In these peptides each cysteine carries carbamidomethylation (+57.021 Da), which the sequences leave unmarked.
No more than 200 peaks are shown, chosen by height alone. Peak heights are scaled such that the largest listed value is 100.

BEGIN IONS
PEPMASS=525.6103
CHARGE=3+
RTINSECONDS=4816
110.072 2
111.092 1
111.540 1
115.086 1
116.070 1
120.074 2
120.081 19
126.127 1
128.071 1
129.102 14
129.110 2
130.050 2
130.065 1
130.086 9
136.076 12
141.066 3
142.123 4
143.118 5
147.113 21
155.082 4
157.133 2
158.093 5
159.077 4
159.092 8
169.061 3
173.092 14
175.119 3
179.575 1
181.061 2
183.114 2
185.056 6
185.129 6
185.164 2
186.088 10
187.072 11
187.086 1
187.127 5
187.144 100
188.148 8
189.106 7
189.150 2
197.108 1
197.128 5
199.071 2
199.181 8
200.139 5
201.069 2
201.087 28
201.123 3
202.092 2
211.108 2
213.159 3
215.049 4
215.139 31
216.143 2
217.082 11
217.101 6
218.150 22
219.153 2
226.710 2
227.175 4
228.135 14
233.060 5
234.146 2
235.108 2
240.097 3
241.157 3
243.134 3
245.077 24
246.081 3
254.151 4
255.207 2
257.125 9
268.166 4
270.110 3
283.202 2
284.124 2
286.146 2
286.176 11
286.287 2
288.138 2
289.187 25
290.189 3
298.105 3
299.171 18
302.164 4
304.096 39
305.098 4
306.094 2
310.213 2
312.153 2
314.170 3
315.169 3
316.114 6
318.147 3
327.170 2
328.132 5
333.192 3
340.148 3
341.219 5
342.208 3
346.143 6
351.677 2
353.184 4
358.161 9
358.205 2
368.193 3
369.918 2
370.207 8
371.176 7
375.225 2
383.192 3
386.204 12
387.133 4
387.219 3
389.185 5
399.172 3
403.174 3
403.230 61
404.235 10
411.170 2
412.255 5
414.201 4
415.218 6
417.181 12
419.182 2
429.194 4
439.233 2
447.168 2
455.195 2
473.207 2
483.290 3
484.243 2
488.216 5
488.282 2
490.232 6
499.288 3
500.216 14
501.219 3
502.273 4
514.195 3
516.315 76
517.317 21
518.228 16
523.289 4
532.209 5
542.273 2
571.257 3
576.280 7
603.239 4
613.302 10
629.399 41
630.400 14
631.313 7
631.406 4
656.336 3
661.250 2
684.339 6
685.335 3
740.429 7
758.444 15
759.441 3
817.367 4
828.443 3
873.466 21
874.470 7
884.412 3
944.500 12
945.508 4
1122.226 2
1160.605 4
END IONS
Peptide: (ac)-M(ox)NLTALDELVELR [90%]; alternatively (ac)-M(ox)NLTLADELVELR [10%]
These differ by one swap of neighbours.
Chemical formula: C67H115N17O24S | Intensity explained: 29% | Measured neutral mass: 1573.809 Da | Stretches of unproven order: M1-N2, A5-L6, V10-L12
Matched peaks (first sequence):
175.119: y1
516.315: y4
629.399: y5
758.444: y6
873.466: y7
304.096: b2
417.181: b3
518.228: b4
158.093: y1-NH3
499.288: y4-NH3
740.429: y6-H2O
240.097: b2-CH4SO
353.184: b3-CH4SO
399.172: b3-H2O
500.216: b4-H2O
571.257: b5-H2O
684.339: b6-H2O
389.185: a3
490.232: a4
268.166: int LTA-H2O
286.176: int LTA
340.148: int LDE-H2O
358.161: int LDE
305.098: b2 isotope
501.219: b4-H2O isotope
517.317: y4 isotope
630.400: y5 isotope
631.406: y5 2nd isotope
759.441: y6 isotope
874.470: y7 isotope

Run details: Protease used: trypsin. Fragmented using HCD.